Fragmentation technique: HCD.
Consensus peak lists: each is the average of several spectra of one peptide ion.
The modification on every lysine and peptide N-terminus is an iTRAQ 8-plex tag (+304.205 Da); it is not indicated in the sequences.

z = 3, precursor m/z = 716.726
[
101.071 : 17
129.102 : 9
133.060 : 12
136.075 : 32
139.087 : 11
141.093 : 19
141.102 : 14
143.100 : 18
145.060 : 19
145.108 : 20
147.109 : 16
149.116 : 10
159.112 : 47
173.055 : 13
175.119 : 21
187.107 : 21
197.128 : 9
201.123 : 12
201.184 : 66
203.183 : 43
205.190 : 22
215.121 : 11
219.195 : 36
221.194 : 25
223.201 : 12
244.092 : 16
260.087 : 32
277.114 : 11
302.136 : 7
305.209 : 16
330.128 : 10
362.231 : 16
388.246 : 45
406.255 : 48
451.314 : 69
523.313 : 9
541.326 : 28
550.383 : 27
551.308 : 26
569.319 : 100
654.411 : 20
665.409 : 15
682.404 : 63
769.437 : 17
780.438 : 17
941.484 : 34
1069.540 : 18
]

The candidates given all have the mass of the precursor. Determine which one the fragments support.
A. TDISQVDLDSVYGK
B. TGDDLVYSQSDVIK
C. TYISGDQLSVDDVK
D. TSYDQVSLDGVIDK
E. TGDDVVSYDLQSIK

The peptide is TYISGDQLSVDDVK (C). Per candidate, the matched b and y ions number 2 for A, 2 for B, 10 for C, 2 for D and 2 for E.

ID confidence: 99%
Peaks accounted for: 569.319 is b2 | 451.314 is y1 | 682.404 is b3 | 406.255 is b1 | 159.112 is SV-CO internal | 941.484 is b6 | 136.075 is imm(Y) | 260.087 is SGD internal | 541.326 is a2 | 550.383 is y2 | 551.308 is b2-H2O | 187.107 is SV internal | 654.411 is a3 | 145.060 is SG internal | 1069.540 is b7 | 769.437 is b4 | 101.071 is imm(Q) | 780.438 is y4 | 305.209 is tag ion | 244.092 is DQ internal | 665.409 is y3 | 173.055 is GD internal | 201.123 is IS internal | 330.128 is VDD internal | 302.136 is SVD internal